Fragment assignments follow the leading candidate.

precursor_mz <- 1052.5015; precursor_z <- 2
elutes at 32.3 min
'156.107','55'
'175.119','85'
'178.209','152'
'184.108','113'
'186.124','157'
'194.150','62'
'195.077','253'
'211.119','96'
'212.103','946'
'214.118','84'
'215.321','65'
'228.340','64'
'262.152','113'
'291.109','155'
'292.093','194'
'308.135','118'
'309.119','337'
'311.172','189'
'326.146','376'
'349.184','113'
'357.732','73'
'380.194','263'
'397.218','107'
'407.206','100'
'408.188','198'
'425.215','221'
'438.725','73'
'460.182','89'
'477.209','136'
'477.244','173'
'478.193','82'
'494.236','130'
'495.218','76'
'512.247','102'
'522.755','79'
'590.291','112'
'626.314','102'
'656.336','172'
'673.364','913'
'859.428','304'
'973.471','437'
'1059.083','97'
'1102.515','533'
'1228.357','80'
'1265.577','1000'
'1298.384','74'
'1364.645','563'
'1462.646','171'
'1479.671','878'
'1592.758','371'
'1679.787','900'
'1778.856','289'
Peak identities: 175.119 is y1 +R, 262.152 is y2 +S, 349.184 is y3 +S, 477.244 is y4 +Q, 673.364 is y6 +PV, 859.428 is y8 +GE, 973.471 is y9 +N, 1102.515 is y10 +E, 1265.577 is y11 +Y, 1364.645 is y12 +V, 1479.671 is y13 +D, 1592.758 is y14 +I, 1679.787 is y15 +S, 1778.856 is y16 +V, 212.103 is b2 +NP, 326.146 is b3 +N, 425.215 is b4 +V, 512.247 is b5 +S, 656.336 is y6-NH3, 1462.646 is y13-NH3, 195.077 is b2-NH3, 308.135 is b3-H2O, 309.119 is b3-NH3, 407.206 is b4-H2O, 408.188 is b4-NH3, 494.236 is b5-H2O, 495.218 is b5-NH3, 184.108 is a2, 397.218 is a4, 186.124 is int NV-CO, 214.118 is int NV, 311.172 is int PNV, 626.314 is int PNVSID
Best candidate: NPNVSIDVYENGEPVQSSR (0.99)
Modifications: none | Chemical formula: C88H138N26O34 | Theoretical neutral mass: 2102.9869 Da | Matched intensity: 84% | Bonds covered: 15 of 18 | Source protein: Hypothetical lipoprotein (Fjoh_4072, A5FCI7) | Location: 75-93 | Protein's organism: Flavobacterium johnsoniae | Measured neutral mass: 2102.988 Da

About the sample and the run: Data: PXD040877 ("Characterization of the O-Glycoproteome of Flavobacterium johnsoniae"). The analysed material came from Flavobacterium johnsoniae UW101. Recorded for this sample: strain: UW101; extract: SDS-PAGE gel bands, trypsin digest. enzyme=trypsin. The peptides were measured on Orbitrap Fusion Lumos.